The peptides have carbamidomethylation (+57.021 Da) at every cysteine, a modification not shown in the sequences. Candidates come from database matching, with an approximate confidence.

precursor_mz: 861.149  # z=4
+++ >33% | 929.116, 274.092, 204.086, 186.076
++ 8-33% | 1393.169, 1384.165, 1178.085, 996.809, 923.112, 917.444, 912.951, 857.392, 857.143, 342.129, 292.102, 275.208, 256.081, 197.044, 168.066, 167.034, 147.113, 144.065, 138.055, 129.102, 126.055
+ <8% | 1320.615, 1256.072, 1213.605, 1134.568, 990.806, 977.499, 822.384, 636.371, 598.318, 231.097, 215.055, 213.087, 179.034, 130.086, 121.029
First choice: no peptide assigned
Neutral mass: 3440.567 Da

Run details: Enzymatic digestion was performed using trypsin. Acquired on Q Exactive HF-X.